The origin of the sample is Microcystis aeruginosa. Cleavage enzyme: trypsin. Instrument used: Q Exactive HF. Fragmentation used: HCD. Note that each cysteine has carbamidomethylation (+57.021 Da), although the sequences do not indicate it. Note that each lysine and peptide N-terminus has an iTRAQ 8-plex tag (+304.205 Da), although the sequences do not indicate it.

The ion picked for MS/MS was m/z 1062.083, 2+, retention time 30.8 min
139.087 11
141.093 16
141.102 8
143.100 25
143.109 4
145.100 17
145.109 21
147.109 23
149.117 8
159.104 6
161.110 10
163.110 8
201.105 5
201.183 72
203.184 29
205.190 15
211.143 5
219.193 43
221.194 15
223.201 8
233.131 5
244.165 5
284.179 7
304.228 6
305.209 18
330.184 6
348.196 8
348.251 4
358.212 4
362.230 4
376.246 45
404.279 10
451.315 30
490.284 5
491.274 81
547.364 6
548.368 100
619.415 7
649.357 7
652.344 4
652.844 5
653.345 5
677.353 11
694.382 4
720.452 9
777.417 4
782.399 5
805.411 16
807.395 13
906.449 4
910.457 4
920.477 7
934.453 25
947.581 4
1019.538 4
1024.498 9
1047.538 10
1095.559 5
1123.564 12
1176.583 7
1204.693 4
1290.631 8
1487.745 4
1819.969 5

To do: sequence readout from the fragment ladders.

The 2+ precursor ion, m/z 1062.083, has neutral mass 2122.151 Da.

y series, C-terminal end first, starting from the mass of water plus a proton (19.018):
y1 451.315: +432.297 = K(+304.21)
y2 548.368: +97.053 = P
y4 720.452: +172.084 = a gap that could be A + T
y ion 947.581: +227.129 = a gap that could be A + R, or L/I + N, or Q + V
Going from the last y ion to the whole peptide (MH+): 1175.58 = a gap, left open

The b-ion series, read from the N-terminus, with a start of 1.007 (one proton):
b1 376.246: +375.239 = A with the terminal +304.21
b2 491.274: +115.028 = D
b3 677.353: +186.079 = W
b4 805.411: +128.058 = Q
b5 934.453: +129.042 = E
b6 1047.538: +113.085 = L/I
b7 1176.583: +129.045 = E
b ion 1290.631: +114.048 = possibly N, or G + G

Across the two ladders, b 1290.631 to the complement of y 720.452: 113.08 = L/I

What the steps support is ADWQELE<114.048>L<172.084>PK; they leave the rest open. L stands for leucine or isoleucine, which have the same mass.

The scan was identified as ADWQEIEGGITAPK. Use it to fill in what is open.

114.048 = GG (calculated 114.043)
172.084 = TA (calculated 172.085)
The peptide's calculated mass is 2122.152 Da.

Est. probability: 99%
Matched peaks: 305.21 is whole tag | 348.25 is a1 | 376.25 is b1 | 451.32 is y1 | 491.27 is b2 | 548.37 is y2 | 649.36 is a3 | 677.35 is b3 | 720.45 is y4 | 777.42 is a4 | 805.41 is b4 | 934.45 is b5 | 947.58 is y7 | 1019.54 is a6 | 1047.54 is b6 | 1176.58 is b7 | 1290.63 is b9